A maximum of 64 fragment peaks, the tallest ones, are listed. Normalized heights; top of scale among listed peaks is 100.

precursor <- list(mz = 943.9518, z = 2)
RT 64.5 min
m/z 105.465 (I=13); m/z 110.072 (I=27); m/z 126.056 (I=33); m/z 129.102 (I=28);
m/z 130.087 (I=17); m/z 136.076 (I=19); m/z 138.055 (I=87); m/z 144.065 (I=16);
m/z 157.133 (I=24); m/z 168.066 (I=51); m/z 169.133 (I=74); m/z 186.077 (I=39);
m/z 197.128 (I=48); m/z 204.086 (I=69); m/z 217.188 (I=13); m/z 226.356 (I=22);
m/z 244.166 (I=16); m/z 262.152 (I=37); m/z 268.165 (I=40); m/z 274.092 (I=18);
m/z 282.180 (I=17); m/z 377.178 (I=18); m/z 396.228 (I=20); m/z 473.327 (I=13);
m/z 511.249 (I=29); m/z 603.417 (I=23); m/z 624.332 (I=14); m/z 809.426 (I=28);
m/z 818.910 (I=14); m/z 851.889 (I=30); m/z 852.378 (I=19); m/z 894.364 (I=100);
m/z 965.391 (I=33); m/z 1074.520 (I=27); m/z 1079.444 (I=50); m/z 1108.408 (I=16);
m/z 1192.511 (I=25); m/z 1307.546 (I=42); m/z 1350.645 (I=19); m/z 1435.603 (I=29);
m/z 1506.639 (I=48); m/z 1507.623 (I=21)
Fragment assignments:
894.36 → y7
1079.44 → y9
1506.64 → y13
1307.55 → y11
268.17 → int(PVA)
262.15 → y2
965.39 → y8
851.89 → y15²⁺
511.25 → int(PVAQD)
1435.60 → y12
1192.51 → y10
157.13 → a2
377.18 → y3
282.18 → b3
624.33 → int(PVAQDL)
Rank 1: AIPVAQDLNAPSDW(diox)DSR - 0.85
Molecular formula: C80H123N23O30
Calculated mass: 1885.8806 Da
Mass error: +4.5 ppm
Matched intensity: 40%
Backbone bonds with an ion: 11 of 16
Source protein: Osteopontin (SPP1, P10451)
Position in protein: 204-220
Taxon: Homo sapiens
Measured neutral mass: 1885.889 Da

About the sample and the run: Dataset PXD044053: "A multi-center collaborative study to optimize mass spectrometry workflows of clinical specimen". Taxon: Homo sapiens. For digestion, trypsin was used. Peptides were fragmented with HCD.